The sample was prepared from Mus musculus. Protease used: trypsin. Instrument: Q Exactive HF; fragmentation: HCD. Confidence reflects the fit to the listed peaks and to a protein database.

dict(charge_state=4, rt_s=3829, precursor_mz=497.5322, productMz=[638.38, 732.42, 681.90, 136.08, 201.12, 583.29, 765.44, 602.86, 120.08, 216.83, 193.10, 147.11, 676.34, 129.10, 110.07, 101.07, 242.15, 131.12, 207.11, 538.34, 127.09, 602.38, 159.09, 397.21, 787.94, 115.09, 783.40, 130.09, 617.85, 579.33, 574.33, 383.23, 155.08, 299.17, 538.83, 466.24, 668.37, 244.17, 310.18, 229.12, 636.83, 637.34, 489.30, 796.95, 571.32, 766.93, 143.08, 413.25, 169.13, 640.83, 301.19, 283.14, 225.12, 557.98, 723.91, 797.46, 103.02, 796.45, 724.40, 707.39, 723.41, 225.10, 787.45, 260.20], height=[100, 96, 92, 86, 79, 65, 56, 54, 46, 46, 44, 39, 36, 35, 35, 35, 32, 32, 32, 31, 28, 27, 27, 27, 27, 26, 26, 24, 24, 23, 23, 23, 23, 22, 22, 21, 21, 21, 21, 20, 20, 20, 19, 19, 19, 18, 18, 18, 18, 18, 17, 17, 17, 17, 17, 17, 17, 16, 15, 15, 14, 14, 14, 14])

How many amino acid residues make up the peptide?
17 residues.

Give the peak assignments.
ion	m/z
y1 +K	147.11
y8++	538.34
y9++ +E	602.86
y10++ +A	638.38
y11++ +S	681.90
y12++ +T	732.42
y13++ +Q	796.45
b2 +LQ	242.15
b3 +G	299.17
b8	783.40
y1-H2O	129.10
y1-NH3	130.09
y12-H2O++	723.41
y12-NH3++	723.91
y13-H2O++	787.45
y13-NH3++	787.94
b2-NH3	225.12
int QGP	283.14
imm Q	101.07
imm Y	136.08
y13++ 13C	796.95

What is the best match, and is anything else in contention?
LQGPQTSAEVYRILRQK, probability 99%